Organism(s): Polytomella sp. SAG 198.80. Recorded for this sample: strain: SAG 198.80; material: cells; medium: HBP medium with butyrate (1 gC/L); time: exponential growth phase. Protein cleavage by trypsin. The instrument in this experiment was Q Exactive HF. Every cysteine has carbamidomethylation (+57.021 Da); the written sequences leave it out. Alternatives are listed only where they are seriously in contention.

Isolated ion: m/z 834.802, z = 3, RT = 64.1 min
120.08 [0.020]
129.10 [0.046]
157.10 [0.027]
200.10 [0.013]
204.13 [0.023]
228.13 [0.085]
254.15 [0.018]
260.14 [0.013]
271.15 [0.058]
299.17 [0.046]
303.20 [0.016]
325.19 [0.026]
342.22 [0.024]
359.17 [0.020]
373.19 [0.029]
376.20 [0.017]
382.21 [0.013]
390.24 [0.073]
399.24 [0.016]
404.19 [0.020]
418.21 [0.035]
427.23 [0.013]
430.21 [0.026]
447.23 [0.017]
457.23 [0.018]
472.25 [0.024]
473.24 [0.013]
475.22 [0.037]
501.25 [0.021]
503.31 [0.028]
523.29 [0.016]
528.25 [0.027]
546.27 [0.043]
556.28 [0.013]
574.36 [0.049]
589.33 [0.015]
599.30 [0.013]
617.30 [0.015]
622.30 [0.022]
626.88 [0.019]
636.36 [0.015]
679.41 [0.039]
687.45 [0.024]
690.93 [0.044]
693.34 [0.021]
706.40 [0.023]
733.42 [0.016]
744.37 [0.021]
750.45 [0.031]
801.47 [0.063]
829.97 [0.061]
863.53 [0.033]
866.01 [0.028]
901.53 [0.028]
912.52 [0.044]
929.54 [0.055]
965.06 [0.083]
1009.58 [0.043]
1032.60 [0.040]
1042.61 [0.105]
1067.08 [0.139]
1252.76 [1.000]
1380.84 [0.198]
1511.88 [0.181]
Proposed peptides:
#1 GVAAAGFGAAAFMKPLLQNLALSVGK, probability 99%
Mods: none; Molecular formula: C115H188N30O30S; Monoisotopic mass: 2501.3828 Da; Intensity explained: 75%; Cleavages seen: 19 of 25; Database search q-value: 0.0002; Protein match: Alpha-glucan water dikinase phosphohistidine-like domain-containing protein (PPAR00522_LOCUS11336, A0A7S0UXT4); Residues: 5-30; Neutral mass: 2501.384 Da; Order not fixed by the main ion series: G1-V2, G8-A11, P15-L16, G25-K26
Fragment assignments:
1252.76 → y12+
1380.84 → y13+
1511.88 → y14+
1067.08 → y21++
1042.61 → y10+
228.13 → b3+
965.06 → y19++
390.24 → y4+
801.47 → y8+
829.97 → y15++
929.54 → y9+
574.36 → y6+
129.10 → a2+
299.17 → b4+
912.52 → y9-NH3+
690.93 → y13++
679.41 → internal PLLQNL
503.31 → y5+
157.10 → b2+
687.45 → y7+
204.13 → y2+
120.08 → Imm-F
626.88 → y12++
303.20 → y3+
399.24 → a6+
617.30 → b14-NH3++
427.23 → b6+
556.28 → b7-H2O+
260.14 → internal MK
200.10 → internal AAG